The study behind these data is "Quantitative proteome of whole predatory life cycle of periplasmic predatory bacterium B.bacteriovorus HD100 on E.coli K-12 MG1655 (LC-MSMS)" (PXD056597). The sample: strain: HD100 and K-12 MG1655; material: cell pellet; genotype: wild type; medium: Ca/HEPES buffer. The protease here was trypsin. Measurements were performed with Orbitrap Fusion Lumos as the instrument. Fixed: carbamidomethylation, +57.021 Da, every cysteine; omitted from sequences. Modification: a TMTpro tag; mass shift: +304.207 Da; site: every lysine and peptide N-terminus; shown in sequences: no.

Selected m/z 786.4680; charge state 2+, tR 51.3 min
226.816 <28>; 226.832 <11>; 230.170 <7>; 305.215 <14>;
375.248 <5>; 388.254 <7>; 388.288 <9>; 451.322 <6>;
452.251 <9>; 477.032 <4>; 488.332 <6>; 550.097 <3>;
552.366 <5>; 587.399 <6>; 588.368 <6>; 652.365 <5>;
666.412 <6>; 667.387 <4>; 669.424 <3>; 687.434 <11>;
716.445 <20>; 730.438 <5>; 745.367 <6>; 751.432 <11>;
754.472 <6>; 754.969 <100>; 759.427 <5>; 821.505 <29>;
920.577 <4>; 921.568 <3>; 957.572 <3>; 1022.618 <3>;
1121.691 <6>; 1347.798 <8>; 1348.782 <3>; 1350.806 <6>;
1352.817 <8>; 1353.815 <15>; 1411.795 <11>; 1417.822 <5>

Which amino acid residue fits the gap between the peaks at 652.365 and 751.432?
Observed 99.067, residue mass 99.068, matched to valine (V).

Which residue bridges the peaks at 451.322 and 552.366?
That is a gap of 101.044, so it matches threonine (T) (residue mass 101.048).

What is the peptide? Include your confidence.
M[Oxidation]VTVPATTK, firm

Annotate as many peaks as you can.
451.322 is y1 | 552.366 is y2 | 821.505 is y5 | 920.577 is y6 | 452.251 is b1 | 652.365 is b3 | 751.432 is b4 | 588.368 is b3-CH4SO | 687.434 is b4-CH4SO | 754.472 is prec-CH4SO(2+) | 305.215 is intact tag

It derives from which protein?
Uncharacterized protein (Bd1904, Q6MLV0), residues 108 to 116.

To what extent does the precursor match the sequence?
The error is -2.2 ppm relative to the theoretical m/z of 786.4698.